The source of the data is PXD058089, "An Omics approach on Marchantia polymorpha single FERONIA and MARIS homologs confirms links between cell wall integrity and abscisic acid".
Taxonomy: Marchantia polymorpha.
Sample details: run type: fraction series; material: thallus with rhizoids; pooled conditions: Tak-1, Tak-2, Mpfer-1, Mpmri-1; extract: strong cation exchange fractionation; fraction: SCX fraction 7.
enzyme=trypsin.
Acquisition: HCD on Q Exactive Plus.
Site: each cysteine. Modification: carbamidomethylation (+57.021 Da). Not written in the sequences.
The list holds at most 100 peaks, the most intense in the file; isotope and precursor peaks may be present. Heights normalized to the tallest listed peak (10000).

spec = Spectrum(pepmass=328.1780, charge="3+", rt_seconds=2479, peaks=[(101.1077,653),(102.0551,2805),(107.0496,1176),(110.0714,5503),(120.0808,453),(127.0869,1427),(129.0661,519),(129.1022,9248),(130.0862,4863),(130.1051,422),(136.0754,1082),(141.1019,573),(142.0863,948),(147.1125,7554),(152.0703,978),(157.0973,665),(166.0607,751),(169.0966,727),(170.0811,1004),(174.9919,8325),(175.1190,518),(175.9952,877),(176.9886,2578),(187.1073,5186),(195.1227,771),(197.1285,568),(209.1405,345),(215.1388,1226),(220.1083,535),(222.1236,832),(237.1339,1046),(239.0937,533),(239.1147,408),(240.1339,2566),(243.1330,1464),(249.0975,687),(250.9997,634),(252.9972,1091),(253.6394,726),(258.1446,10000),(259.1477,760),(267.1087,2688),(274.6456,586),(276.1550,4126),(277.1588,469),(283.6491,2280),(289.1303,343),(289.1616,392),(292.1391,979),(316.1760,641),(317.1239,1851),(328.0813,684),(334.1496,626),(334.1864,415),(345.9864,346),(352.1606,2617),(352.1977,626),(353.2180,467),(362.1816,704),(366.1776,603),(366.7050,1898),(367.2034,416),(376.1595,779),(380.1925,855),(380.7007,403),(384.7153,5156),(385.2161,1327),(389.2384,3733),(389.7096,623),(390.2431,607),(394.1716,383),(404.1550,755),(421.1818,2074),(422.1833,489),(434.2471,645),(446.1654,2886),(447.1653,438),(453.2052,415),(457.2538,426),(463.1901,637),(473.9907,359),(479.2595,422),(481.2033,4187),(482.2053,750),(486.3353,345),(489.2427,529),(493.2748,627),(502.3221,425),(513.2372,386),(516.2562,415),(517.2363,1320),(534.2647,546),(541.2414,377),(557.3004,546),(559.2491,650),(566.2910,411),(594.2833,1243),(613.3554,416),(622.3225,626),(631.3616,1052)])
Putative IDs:
1) DVHELLEK | very high, 99%
Molecular formula: C43H71N11O15
Calculated mass: 981.5131 Da
Mass error: -1.0 ppm
Explained intensity: 60%
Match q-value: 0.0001
From protein: V-type proton ATPase subunit (AXG93_1762s1020, A0A176WB61)
Location: 121-128
Species: Marchantia polymorpha
Observed mass: 981.512 Da
What each peak is: y1 +K 147.1125, y2 +E 276.1550, y3 +L 389.2384, y3^2 195.1227, y4 +L 502.3221, y5 +E 631.3616, y6^2 +H 384.7153, y7^2 +V 434.2471, b3 +DVH 352.1606, b4 +E 481.2033, b5 +L 594.2833, y1-18 129.1022, y1-17 130.0862, y2-18 258.1446, y5-18 613.3554, b3-18 334.1496, b4-18 463.1901, a2 187.1073, a4 453.2052, a5 566.2910, internal-VH-28 209.1405, internal-EL-28 215.1388, internal-VH 237.1339, internal-HE-28 239.1147, internal-EL 243.1330, internal-HE-18 249.0975, internal-HE 267.1087, internal-HEL-18 362.1816, internal-VHE 366.1776, internal-HEL 380.1925, internal-VHEL 479.2595, internal-HELL 493.2748, immonium K 101.1077, immonium E 102.0551, immonium H 110.0714, y1-18 isotope 130.1051, y2-18 isotope 259.1477, y2 isotope 277.1588, y6^2 isotope 385.2161, y3 isotope 390.2431, b4 isotope 482.2053